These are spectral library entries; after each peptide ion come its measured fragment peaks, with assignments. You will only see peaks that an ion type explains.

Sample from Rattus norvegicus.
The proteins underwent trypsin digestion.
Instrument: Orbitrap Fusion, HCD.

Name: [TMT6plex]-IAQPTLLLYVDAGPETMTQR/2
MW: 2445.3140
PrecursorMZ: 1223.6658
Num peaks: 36
136.076 82 imm. Y
155.081 31 GP internal
158.092 44 y1-NH3
175.119 116 y1
181.097 73 PT-H2O internal
199.107 75 PT internal
226.119 129 QP internal
227.103 82 PE internal
230.113 35 TQ internal
230.170 999 intact tag
284.124 55 GPE internal
286.151 50 y2-NH3
294.181 109 PTL-H2O internal
303.178 46 y2
310.140 86 PET-H2O internal
312.192 68 PTL internal
315.259 380 a1
328.150 77 PET internal
343.255 464 b1
386.297 86 a2
387.199 34 y3-NH3
404.225 33 y3
414.292 414 b2
425.276 70 PTLL internal
514.355 124 a3
535.266 31 y4
542.351 279 b3
636.313 61 y5
712.456 29 a5
740.450 47 b5
825.541 36 a6
853.536 69 b6
919.428 32 y8
966.620 46 b7
990.467 196 y9
1105.493 28 y10
Confidence: very strong

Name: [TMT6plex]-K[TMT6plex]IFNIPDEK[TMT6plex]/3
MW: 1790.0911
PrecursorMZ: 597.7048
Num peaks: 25
120.080 73 imm. F
185.092 44 PD-CO internal
213.087 80 PD internal
230.170 999 intact tag
294.217 344 b1²⁺
342.129 35 PDE internal
350.760 302 b2²⁺
359.202 41 y4²⁺
375.203 36 IFN internal
376.276 233 y1
424.294 416 b3²⁺
481.315 643 b4²⁺
487.309 63 y2-H2O
505.318 459 y2
537.858 44 b5²⁺
559.434 93 a1
587.428 264 b1
620.345 219 y3
672.517 38 a2
700.513 72 b2
717.398 550 y4
819.586 38 a3
847.580 49 b3
933.630 50 a4
961.623 236 b4
Confidence: very strong

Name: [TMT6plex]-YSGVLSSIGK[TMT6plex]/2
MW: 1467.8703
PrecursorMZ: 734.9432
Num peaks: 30
136.076 41 imm. Y
230.170 999 intact tag
244.129 34 SGV internal
365.239 157 a1
376.276 162 y1
393.234 177 b1
433.298 215 y2
452.271 49 a2
480.266 114 b2
509.295 24 a3
519.277 28 b3-H2O
537.287 290 b3
546.382 71 y3
608.361 206 a4
615.404 22 y4-H2O
633.414 100 y4
636.356 299 b4
720.445 170 y5
749.440 157 b5
808.478 25 a6
818.462 36 b6-H2O
833.530 81 y6
836.471 105 b6
895.510 22 a7
905.494 96 b7-H2O
923.503 87 b7
932.600 29 y7
989.620 45 y8
1018.576 32 b8-H2O
1076.651 65 y9
Confidence: very strong

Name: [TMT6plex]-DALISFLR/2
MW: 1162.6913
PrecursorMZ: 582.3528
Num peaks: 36
120.081 425 imm. F
158.092 170 y1-NH3
175.119 728 y1
207.113 95 SF-CO internal
230.170 353 intact tag
233.165 94 FL-CO internal
235.108 55 SF internal
261.160 33 FL internal
271.177 248 y2-NH3
288.203 81 y2
330.181 58 ISF-H2O internal
345.198 372 b1
348.192 51 ISF internal
388.240 132 a2
416.235 446 b2
418.245 89 y3-NH3
435.272 57 y3
501.324 168 a3
505.277 83 y4-NH3
522.304 147 y4
529.319 999 b3
573.348 129 precursor-H2O²⁺
614.408 70 a4
618.361 31 y5-NH3
635.388 126 y5
642.403 582 b4
701.440 64 a5
711.424 520 b5-H2O
729.435 812 b5
748.471 127 y6
801.498 44 y7-H2O
819.508 854 y7
848.508 157 a6
858.492 245 b6-H2O
876.503 204 b6
989.584 30 b7
Confidence: very strong

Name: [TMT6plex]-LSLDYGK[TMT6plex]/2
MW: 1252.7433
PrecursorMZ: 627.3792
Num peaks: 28
136.076 22 imm. Y
173.128 27 SL-CO internal
201.123 17 SL internal
230.170 999 intact tag
315.259 257 a1
316.150 27 SLD internal
343.255 258 b1
376.276 183 y1
402.292 55 a2
412.276 34 b2-H2O
430.287 267 b2
433.298 222 y2
515.376 62 a3
525.361 25 b3-H2O
543.371 92 b3
596.361 534 y3
618.373 32 precursor-H2O²⁺
640.387 15 b4-H2O
658.398 642 b4
693.372 18 y4-H2O
694.364 14 y4-NH3
711.388 175 y4
793.467 53 a5
821.462 94 b5
824.472 91 y5
878.482 56 b6
893.494 18 y6-H2O
911.504 299 y6
Confidence: very strong